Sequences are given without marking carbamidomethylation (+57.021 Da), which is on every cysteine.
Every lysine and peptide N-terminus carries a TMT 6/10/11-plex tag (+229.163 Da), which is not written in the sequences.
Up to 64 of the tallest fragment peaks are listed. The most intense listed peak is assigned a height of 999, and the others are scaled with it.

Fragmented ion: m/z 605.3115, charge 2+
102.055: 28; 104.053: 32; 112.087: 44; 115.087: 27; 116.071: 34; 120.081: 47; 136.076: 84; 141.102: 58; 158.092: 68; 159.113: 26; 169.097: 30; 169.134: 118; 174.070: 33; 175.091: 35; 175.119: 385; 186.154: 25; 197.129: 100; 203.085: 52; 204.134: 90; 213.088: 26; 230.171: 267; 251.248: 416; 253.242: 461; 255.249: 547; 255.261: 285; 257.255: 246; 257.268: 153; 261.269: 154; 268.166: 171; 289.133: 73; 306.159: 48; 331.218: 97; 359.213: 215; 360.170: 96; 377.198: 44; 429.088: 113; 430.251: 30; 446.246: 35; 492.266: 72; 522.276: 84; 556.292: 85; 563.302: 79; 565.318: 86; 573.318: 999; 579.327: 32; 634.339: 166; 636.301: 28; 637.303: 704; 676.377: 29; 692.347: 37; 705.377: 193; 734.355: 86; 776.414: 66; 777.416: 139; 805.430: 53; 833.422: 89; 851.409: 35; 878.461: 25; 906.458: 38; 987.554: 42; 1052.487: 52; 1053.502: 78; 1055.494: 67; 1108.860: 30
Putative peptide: EYDPVAMR
Reliability: 99%
Calculated mass: 1208.6062 Da
Precursor mass error: +1.8 ppm
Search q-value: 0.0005
Observed mass: 1208.608 Da
Identified fragments:
102.055: 28 E immonium; 104.053: 32 M immonium; 112.087: 44 R-NH3 immonium; 115.087: 27 none; 116.071: 34 none; 120.081: 47 none; 136.076: 84 Y immonium; 141.102: 58 none; 158.092: 68 y1-NH3+; 159.113: 26 none; 169.097: 30 none; 169.134: 118 none; 174.070: 33 none; 175.091: 35 none; 175.119: 385 y1+; 186.154: 25 none; 197.129: 100 none; 203.085: 52 none; 204.134: 90 none; 213.088: 26 none; 230.171: 267 whole tag; 251.248: 416 none; 253.242: 461 none; 255.249: 547 none; 255.261: 285 none; 257.255: 246 none; 257.268: 153 none; 261.269: 154 none; 268.166: 171 PVA internal; 289.133: 73 y2-NH3+; 306.159: 48 y2+; 331.218: 97 a1+; 359.213: 215 b1+; 360.170: 96 y3-NH3+; 377.198: 44 y3+; 429.088: 113 none; 430.251: 30 none; 446.246: 35 none; 492.266: 72 none; 522.276: 84 b2+; 556.292: 85 y5-NH3+; 563.302: 79 none; 565.318: 86 none; 573.318: 999 y5+; 579.327: 32 none; 634.339: 166 none; 636.301: 28 none; 637.303: 704 b3+; 676.377: 29 none; 692.347: 37 none; 705.377: 193 none; 734.355: 86 b4+; 776.414: 66 none; 777.416: 139 none; 805.430: 53 a5+; 833.422: 89 b5+; 851.409: 35 y7+; 878.461: 25 none; 906.458: 38 none; 987.554: 42 none; 1052.487: 52 none; 1053.502: 78 none; 1055.494: 67 none; 1108.860: 30 none

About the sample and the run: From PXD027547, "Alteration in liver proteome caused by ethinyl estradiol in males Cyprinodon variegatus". The sample comes from Cyprinodon variegatus. Conditions of this sample: run type: fraction series; material: liver; sex: male; TMT mix: 5 ethinyl estradiol 100 ng/L pools and 5 solvent control (DMSO) pools; time: 7 days exposure. The protease used was trypsin. MS instrument: LTQ Orbitrap Elite.